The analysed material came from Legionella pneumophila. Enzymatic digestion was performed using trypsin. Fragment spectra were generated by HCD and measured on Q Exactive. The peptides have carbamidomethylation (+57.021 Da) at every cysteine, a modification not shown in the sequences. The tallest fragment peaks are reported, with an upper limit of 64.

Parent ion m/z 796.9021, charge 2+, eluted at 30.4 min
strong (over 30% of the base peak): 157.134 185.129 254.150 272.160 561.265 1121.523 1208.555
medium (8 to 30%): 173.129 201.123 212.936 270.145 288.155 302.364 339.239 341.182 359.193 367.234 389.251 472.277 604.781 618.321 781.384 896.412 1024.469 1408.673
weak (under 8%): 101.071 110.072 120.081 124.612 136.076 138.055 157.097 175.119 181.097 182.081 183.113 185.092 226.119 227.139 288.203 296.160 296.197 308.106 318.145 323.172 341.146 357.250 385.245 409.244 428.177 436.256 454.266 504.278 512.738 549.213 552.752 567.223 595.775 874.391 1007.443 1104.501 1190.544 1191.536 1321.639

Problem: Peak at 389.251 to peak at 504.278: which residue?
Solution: The gap amounts to 115.027; the matching residue is aspartate (D) at residue mass 115.027.

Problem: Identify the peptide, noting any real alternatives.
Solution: AISISPQN[Deamidated]YNDTLR, 0.99

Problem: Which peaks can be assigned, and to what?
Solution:
ion	m/z
immonium Q	101.07
immonium Y	136.08
int. SP-CO	157.10
a2	157.13
int. IS-CO	173.13
y1	175.12
int. IS-H2O	183.11
int. SP	185.09
b2	185.13
int. IS	201.12
int. PQ	226.12
b3-H2O	254.15
int. SIS-H2O	270.15
b3	272.16
int. SIS	288.16
y2	288.20
int. PQN[Deamidated]	341.15
a4	357.25
b4-H2O	367.23
b4	385.25
y3	389.25
int. SPQN[Deamidated]	428.18
b5-H2O	454.27
b5	472.28
y4	504.28
y8^2+	512.74
y9-NH3^2+	552.75
y9^2+	561.27
y10-H2O^2+	595.78
y10^2+	604.78
y5	618.32
y6	781.38
y7	896.41
y8-NH3	1007.44
y8	1024.47
y9-NH3	1104.50
y9	1121.52
y10-H2O	1190.54
y10-NH3	1191.54
y10	1208.56
y11	1321.64
y12	1408.67

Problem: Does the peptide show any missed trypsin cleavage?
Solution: No site was missed.